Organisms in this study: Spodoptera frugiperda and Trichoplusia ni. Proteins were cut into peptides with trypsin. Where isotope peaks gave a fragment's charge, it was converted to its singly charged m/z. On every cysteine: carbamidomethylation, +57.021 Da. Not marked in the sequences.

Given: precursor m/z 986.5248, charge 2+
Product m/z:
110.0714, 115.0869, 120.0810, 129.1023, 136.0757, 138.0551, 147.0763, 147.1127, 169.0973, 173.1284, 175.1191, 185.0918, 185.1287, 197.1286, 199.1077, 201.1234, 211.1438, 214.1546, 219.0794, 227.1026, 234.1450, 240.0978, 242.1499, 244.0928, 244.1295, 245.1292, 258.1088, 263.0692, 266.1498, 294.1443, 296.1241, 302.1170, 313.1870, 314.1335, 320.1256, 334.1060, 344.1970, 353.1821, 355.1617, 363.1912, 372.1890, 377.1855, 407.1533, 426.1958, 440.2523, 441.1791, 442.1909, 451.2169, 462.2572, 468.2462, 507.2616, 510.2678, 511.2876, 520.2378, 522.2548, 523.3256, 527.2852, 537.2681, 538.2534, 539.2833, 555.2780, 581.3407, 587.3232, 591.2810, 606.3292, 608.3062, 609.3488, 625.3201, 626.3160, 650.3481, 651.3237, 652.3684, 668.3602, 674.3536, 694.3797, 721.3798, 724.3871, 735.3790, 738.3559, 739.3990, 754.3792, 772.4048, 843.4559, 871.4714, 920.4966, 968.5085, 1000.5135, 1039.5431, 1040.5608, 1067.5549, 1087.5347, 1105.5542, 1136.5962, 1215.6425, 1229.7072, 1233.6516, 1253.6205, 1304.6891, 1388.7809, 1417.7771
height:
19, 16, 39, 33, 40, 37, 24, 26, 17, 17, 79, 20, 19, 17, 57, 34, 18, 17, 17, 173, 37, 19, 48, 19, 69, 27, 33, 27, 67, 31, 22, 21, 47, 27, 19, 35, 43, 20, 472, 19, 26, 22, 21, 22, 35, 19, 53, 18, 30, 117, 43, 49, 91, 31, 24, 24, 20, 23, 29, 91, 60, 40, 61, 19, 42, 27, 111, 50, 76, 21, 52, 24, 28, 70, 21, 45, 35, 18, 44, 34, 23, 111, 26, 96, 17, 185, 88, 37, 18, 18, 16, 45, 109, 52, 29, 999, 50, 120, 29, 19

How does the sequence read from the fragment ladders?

Charge 2+ and m/z 986.5248 put the neutral mass of the precursor at 1971.035 Da.

y ions: C-terminus first, starting mass water plus a proton (19.018):
y1 147.1127: +128.0949 = K
y2 234.1450: +87.0323 = S
y3 363.1912: +129.0462 = E
y4 462.2572: +99.0660 = V
y5 625.3201: +163.0629 = Y
y6 724.3871: +99.0670 = V
y8 968.5085: +244.1214 = a mass that would fit F + P, or L/I + M
y9 1039.5431: +71.0346 = A
y10 1136.5962: +97.0531 = P
y11 1233.6516: +97.0554 = P
y12 1304.6891: +71.0375 = A
y13 1417.7771: +113.0880 = L/I
What is left from the last y ion to MH+: 554.27 = a stretch that the mass alone does not identify

b-ion ladder, read starting at the N-terminus, from a single proton (1.007):
b2 201.1234: +200.1161 = a mass that would fit L/I + S, or T + V
b(n) 555.2780: +354.1546 = a stretch that the mass alone does not identify
b(n) 668.3602: +113.0822 = L/I
b(n) 739.3990: +71.0388 = A

That gives {200.1161}{354.1546}LAPPA{244.1214}VYVESK; these steps do not settle the rest. I and L are not distinguished.

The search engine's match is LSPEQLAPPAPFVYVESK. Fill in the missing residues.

200.1161 Da is LS, whose residues add up to 200.116.
354.1546 Da is PEQ, whose residues add up to 354.154.
244.1214 Da is PF, whose residues add up to 244.121.
Calculated mass 1971.035 Da; observed 1971.035 Da.

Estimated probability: 99%
Assignments: 1233.6516 (y11), 355.1617 (internal PEQ), 968.5085 (y8), 227.1026 (internal PE), 1304.6891 (y12), 468.2462 (internal PEQL), 1136.5962 (y10), 539.2833 (internal PEQLA), 266.1498 (internal APP), 555.2780 (b5), 199.1077 (internal PE-28), 442.1909 (internal SPEQ), 1215.6425 (y11-18), 625.3201 (y5), 510.2678 (internal PPAPF), 242.1499 (internal QL), 313.1870 (internal QLA), 507.2616 (internal PFVY), 344.1970 (internal PFV), 606.3292 (internal PFVYV), 136.0757 (immonium Y), 120.0810 (immonium F), 234.1450 (y2), 1039.5431 (y9), 724.3871 (y6), 739.3990 (b7), 201.1234 (b2), 258.1088 (internal EQ), 129.1023 (y1-18), 462.2572 (y4), 538.2534 (b5-17), 668.3602 (b6), 245.1292 (internal PF), 314.1335 (internal SPE), 147.1127 (y1), 537.2681 (b5-18), 296.1241 (internal SPE-18), 650.3481 (b6-18), 527.2852 (a5), 185.0918 (internal SP), 1417.7771 (y13), 240.0978 (internal EQ-18), 185.1287 (internal LA), 363.1912 (y3), 169.0973 (internal AP), 214.1546 (internal QL-28), 173.1284 (a2)